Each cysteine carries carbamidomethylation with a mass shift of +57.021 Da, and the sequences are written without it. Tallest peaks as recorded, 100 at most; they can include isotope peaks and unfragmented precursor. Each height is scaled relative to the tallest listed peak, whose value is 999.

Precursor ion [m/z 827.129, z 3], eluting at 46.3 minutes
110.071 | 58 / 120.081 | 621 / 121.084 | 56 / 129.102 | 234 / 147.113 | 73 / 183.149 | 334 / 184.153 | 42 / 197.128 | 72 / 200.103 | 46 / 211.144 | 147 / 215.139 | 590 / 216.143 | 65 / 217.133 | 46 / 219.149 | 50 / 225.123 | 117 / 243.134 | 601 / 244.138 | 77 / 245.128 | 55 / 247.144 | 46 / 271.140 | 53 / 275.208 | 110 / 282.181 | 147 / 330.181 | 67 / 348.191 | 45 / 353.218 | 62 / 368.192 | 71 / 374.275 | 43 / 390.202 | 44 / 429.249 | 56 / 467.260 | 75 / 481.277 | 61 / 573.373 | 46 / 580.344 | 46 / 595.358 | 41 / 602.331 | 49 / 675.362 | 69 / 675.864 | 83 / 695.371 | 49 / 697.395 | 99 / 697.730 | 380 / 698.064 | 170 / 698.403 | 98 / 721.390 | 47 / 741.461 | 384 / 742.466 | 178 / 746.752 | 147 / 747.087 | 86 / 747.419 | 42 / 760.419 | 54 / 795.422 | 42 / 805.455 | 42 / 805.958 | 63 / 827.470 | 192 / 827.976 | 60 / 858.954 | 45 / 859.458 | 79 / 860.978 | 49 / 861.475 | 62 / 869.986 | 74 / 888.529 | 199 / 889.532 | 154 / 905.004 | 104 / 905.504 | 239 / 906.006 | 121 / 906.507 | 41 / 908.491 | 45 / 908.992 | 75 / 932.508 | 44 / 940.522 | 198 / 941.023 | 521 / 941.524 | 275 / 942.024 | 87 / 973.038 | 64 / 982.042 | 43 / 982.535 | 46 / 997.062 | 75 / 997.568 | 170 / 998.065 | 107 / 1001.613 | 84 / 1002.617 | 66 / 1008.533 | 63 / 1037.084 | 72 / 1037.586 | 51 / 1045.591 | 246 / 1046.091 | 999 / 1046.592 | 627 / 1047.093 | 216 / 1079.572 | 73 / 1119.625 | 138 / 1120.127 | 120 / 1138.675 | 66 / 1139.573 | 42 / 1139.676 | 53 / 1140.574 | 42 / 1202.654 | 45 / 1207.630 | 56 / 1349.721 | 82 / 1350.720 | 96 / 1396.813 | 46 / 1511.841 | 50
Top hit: ELFPIAAQVDKEHLFPAAQVKK (prob. 99%)
Mods: none | Molecular formula: C116H183N29O31 | Share of listed intensity explained: 46% | Protein: Short-chain specific acyl-CoA dehydrogenase, mitochondrial (ACADS, P16219) | Protein positions: 52-73 | Residues whose order the peaks leave open: E1-L2, A7-Q8, V9-E12, P16-A17, A18-Q19
Peak assignments: 110.071 Imm-H | 120.081 Imm-F | 121.084 Imm-F isotope | 129.102 y1-H2O | 147.113 y1 | 215.139 a2 | 216.143 a2 isotope | 225.123 b2-H2O | 243.134 b2 | 244.138 b2 isotope | 271.140 int(AAQ) | 275.208 y2 | 282.181 int(PIA) | 353.218 int(PIAA) | 368.192 int(PAAQ) | 374.275 y3 | 390.202 b3 | 429.249 int(FPIA) | 467.260 int(PAAQV) | 481.277 int(PIAAQ) | 573.373 y5 | 580.344 int(PIAAQV) | 595.358 int(PAAQVK) | 697.395 y19^3 | 741.461 y7 | 742.466 y7 isotope | 805.455 y14^2 | 805.958 y14^2 isotope | 860.978 y15-NH3^2 | 861.475 y15-NH3^2 isotope | 888.529 y8 | 889.532 y8 isotope | 905.004 y16^2 | 940.522 y17^2 | 997.062 y18^2 | 997.568 y18^2 isotope | 998.065 y18^2 2nd isotope | 1001.613 y9 | 1002.617 y9 isotope | 1037.084 y19-NH3^2 | 1037.586 y19-NH3^2 isotope | 1045.591 y19^2 | 1138.675 y10 | 1139.676 y10 isotope

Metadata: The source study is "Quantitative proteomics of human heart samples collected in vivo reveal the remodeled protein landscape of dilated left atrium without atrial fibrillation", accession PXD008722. The analysed material came from Homo sapiens. Sample details: material: right atrium biopsy; clinical group: mitral valve regurgitation; fraction: 5. Digestion enzyme: trypsin. The instrument in this experiment was Q Exactive; ions were fragmented by HCD.